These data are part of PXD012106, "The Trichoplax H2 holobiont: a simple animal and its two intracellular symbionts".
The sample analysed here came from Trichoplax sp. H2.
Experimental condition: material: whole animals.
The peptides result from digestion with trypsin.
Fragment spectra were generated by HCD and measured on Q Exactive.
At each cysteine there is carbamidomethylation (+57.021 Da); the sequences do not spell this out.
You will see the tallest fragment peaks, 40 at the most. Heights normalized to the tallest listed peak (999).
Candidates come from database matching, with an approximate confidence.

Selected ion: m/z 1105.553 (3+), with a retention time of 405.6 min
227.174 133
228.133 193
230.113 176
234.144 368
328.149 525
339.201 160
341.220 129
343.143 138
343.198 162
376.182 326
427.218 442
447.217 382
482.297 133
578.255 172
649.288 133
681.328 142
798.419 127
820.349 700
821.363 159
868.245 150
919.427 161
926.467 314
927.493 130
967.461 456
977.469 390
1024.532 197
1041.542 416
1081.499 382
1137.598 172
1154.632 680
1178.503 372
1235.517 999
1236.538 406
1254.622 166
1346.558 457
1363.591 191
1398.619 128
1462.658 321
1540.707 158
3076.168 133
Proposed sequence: IISSVLEANNLPGAICSLVQGGSDVGNAMANDK
Est. probability: 90%
Other contenders: none
Matched intensity: 56%; Backbone bonds with an ion: 14 of 32; Observed mass: 3313.637 Da; Residues whose order the peaks leave open: S3-N9, P12-L18, G22-D24, G26-N27, N31-K33
Assigned peaks: b2 at 227.174, int(NL) at 228.133, int(LPGA) at 339.201, y3 at 376.182, y4 at 447.217, b5-H2O at 482.297, y5 at 578.255, y6 at 649.288, y8 at 820.349, y9 at 919.427, b9 at 927.493, b10-NH3 at 1024.532, b10 at 1041.542, b11-NH3 at 1137.598, b11 at 1154.632, y12 at 1178.503, y13 at 1235.517, y14-NH3 at 1346.558, y14 at 1363.591, y15 at 1462.658